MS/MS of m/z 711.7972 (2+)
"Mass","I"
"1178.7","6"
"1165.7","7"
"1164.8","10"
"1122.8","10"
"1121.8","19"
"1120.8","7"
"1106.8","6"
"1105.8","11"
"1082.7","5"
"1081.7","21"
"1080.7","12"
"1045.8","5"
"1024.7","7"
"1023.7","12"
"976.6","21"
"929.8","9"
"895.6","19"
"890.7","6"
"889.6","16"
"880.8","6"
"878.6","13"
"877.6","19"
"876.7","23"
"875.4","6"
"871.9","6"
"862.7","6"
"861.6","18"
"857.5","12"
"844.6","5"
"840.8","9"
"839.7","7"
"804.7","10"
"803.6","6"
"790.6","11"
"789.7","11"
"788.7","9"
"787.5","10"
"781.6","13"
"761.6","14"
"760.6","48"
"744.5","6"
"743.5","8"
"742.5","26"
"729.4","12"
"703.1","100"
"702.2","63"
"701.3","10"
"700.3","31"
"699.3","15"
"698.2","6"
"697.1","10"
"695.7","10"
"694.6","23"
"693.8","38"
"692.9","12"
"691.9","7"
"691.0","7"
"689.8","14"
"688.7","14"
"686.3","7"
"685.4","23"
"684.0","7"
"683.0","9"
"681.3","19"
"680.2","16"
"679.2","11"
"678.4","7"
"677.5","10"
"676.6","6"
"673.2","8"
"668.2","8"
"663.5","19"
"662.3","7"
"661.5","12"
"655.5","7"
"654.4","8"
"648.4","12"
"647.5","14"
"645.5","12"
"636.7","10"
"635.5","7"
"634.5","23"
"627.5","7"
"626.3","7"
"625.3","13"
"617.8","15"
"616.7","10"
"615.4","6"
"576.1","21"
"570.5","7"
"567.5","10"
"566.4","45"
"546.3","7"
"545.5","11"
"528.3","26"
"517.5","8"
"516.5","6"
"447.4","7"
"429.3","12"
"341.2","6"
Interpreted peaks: y4 = 570.5 | y5 = 685.4 | y6 = 742.5 | y7 = 889.6 | y8 = 976.6 | y9 = 1105.8 | y11^2+ = 661.5 | b4 = 447.4 | b6 = 681.3 | b4-H2O = 429.3 | p-H2O^2+ = 703.1 | y5 iso1 = 686.3 | y6 iso1 = 743.5 | y7 iso1 = 890.7 | y9 iso1 = 1106.8
Hits:
- TSEESFGDFTM(ox)R 0.99
Modified residues: oxidation on M11 | Monoisotopic mass: 1421.5769 Da | Precursor error: +2.1 ppm | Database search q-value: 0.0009 | Residues the ladder does not order: S2-E3, F9-R12

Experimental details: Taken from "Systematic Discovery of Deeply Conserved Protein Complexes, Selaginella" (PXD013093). The sample was sourced from Selaginella moellendorffii. Sample conditions: run type: fraction series; material: green tissue; extract: native protein extract, size exclusion chromatography; fraction: SEC fraction 12. enzyme=trypsin. Instrument used: Orbitrap Fusion Lumos. Fragment tolerance: 0.5 m/z.